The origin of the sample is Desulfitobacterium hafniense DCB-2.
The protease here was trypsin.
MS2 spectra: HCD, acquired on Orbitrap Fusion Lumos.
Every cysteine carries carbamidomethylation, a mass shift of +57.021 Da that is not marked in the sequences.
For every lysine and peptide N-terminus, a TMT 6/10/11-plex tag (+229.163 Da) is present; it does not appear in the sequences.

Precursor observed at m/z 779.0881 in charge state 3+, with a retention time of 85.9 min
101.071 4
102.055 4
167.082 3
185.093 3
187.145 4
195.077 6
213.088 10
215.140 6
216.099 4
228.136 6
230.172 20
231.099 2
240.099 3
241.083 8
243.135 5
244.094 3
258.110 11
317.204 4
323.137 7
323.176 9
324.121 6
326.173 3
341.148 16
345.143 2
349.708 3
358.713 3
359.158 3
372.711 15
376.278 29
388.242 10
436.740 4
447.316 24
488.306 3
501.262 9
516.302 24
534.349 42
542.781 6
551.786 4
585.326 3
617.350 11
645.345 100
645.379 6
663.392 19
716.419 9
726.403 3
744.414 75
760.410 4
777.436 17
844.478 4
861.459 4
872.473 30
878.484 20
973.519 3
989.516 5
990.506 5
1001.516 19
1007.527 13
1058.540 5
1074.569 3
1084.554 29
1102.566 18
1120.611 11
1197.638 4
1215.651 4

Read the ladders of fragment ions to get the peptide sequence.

From precursor m/z 779.0881 and charge 3+, the neutral mass comes to 2334.242 Da.

Stepping through the y ions from the C-terminus, beginning from water plus a proton (19.018):
y1 376.278: +357.260 = K(+229.16)
y2 447.316: +71.038 = A
y3 534.349: +87.033 = S
y4 663.392: +129.043 = E
y5 777.436: +114.044 = N
y6 878.484: +101.048 = T
y7 1007.527: +129.043 = E
y8 1120.611: +113.084 = L/I
Difference between MH+ and the last y ion: 1214.64 = a gap of unknown composition

The b series goes from the N-terminus, and its starting value is a proton (1.007):
b1 317.204: +316.197 = S with the terminal +229.16
b2 388.242: +71.038 = A
b3 516.302: +128.060 = Q
b4 645.345: +129.043 = E
b5 744.414: +99.069 = V
b6 872.473: +128.059 = Q
b7 1001.516: +129.043 = E
b8 1102.566: +101.050 = T
b9 1215.651: +113.085 = L/I

The peptide that matches is SAQEVQETILETNESAK, with a calculated mass of 2334.232 Da. These steps cannot tell L from I.

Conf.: 99%
Explained peaks: 645.345 b4, 744.414 b5, 534.349 y3, 872.473 b6, 376.278 y1, 1084.554 b8-H2O, 447.316 y2, 516.302 b3, 230.172 tag ion, 878.484 y6, 1001.516 b7, 663.392 y4, 1102.566 b8, 777.436 y5, 341.148 int(QET-H2O), 1007.527 y7, 258.110 int(QE), 1120.611 y8, 617.350 y9²⁺, 388.242 b2, 213.088 int(ET-H2O), 716.419 a5, 645.379 y4-H2O, 228.136 int(VQ), 215.140 int(TI), 243.135 int(LE), 990.506 y7-NH3, 989.516 y7-H2O, 1215.651 b9, 101.071 immonium Q, 216.099 int(TN), 861.459 y6-NH3, 760.410 y5-NH3, 1197.638 b9-H2O, 102.055 immonium E, 317.204 b1, 844.478 a6, 187.145 int(TI-CO), 359.158 int(QET), 973.519 a7, 488.306 a3, 240.099 int(QE-H2O), 1074.569 a8, 244.094 int(NE), 726.403 b5-H2O, 345.143 int(ETN), 231.099 int(ET)